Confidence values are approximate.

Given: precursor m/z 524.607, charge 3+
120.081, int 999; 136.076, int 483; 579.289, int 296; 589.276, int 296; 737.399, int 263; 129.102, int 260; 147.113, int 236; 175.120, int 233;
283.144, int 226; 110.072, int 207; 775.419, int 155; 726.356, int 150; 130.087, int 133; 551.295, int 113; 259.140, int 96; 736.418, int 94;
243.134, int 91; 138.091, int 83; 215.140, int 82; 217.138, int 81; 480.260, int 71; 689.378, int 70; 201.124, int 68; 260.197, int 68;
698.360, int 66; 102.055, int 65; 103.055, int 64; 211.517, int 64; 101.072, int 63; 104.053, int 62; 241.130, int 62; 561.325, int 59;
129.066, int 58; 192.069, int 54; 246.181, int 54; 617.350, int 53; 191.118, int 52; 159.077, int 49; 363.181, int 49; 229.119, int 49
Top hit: TRYSAFAGTDLELK
Certainty: very likely, 90%
Cleavages seen: 6 of 13
Assignments:
internal-AG-CO 101.072
Imm-E 102.055
Imm-F 120.081
internal-AG 129.066
y1-H2O 129.102
y1-NH3 130.087
Imm-Y 136.076
y1 147.113
internal-SA 159.077
internal-DL-CO 201.124
internal-LE-CO 215.140
internal-DL 229.119
b2-NH3 241.130
internal-LE 243.134
y2 260.197
a5 551.295
b5 579.289
y5 617.350
a6 698.360
b6 726.356
y7 775.419

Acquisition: This sample is of Bacillus subtilis subsp. subtilis str. 168 origin. Experimental condition: strain: 168. Digestion enzyme: trypsin. Measurements were performed with Q Exactive as the instrument.